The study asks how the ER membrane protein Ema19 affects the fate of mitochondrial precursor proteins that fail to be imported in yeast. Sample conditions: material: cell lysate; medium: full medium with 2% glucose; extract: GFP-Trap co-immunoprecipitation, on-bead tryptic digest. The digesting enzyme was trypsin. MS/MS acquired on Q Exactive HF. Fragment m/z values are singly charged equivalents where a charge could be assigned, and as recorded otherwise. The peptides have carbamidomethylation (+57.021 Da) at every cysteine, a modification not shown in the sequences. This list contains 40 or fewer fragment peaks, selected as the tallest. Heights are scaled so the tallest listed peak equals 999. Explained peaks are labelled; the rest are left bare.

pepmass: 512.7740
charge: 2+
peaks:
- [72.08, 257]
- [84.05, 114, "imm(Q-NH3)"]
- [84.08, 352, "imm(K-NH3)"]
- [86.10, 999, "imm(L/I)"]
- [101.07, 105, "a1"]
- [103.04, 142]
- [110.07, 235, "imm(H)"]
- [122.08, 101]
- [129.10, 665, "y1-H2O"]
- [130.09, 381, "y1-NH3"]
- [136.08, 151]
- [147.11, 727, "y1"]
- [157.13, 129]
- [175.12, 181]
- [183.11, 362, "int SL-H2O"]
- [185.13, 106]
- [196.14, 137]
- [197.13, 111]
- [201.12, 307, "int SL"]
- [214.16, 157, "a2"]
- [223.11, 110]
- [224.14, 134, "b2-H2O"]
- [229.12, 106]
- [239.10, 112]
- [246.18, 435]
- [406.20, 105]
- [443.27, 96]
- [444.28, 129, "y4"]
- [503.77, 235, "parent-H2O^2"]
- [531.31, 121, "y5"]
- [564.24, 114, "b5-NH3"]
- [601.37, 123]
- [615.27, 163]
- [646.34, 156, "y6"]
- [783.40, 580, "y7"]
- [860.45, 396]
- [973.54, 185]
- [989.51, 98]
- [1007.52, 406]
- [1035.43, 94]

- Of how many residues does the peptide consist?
  The peptide is 9 residues long.

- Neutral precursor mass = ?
  The m/z less the proton mass (1.00728), all multiplied by 2, is 1023.533 Da.

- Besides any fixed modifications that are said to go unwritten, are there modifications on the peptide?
  Nope.

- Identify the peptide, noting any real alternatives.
  QLHDSPSLK (99%)

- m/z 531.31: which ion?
  For m/z 531.31, the assignment is y5: the last 5 residues (SPSLK), charge 1+.

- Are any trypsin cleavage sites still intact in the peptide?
  Zero.

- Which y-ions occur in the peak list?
  y1, y4, y5, y6 and y7.

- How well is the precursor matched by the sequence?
  Against the calculated m/z of 512.7747, the error is -1.4 ppm.